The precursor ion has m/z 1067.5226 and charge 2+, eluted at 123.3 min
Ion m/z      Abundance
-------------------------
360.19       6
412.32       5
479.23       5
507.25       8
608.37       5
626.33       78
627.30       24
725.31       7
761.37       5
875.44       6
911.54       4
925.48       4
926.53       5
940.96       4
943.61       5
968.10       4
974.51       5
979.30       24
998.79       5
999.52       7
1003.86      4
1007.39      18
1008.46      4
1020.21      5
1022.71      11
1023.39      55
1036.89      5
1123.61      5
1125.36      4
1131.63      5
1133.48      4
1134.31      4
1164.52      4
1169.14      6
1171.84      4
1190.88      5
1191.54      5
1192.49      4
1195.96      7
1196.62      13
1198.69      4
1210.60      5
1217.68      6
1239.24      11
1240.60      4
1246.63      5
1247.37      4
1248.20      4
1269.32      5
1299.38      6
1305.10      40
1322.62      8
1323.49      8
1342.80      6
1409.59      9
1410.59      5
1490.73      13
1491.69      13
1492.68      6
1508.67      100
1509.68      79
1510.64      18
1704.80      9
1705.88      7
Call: DFLGTKVNGC(+57.02)VMSVPVYFT 90%
Modifications: carbamidomethylation on C10
Calculated mass: 2133.0275 Da
Precursor mass error: +1.5 ppm
Backbone bonds with an ion: 7 of 18
Precursor neutral mass: 2133.031 Da
Order not shown by the fragments: D1-V7, G9-V11, P15-V16, Y17-T19
Peaks accounted for: 626.33 y5 | 627.30 y5 M+1 | 725.31 y6 | 761.37 b7 | 875.44 b8 | 1191.54 b11 | 1192.49 b11 M+1 | 1322.62 b12 | 1409.59 b13 | 1410.59 b13 M+1 | 1490.73 b14-H2O | 1491.69 b14-NH3 | 1492.68 b14-NH3 M+1 | 1508.67 b14 | 1509.68 b14 M+1 | 1704.80 b16 | 1705.88 b16 M+1

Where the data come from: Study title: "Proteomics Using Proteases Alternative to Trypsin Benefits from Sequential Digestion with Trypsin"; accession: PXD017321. Material from Schizosaccharomyces pombe OY26 was analysed. The sample: strain: oy26; material: whole cell lysate; extract: in-gel digest with AspN. Proteolysis: Asp-N. Recorded with CID fragmentation (instrument: LTQ Orbitrap Elite). Fragment tolerance: 0.5 m/z.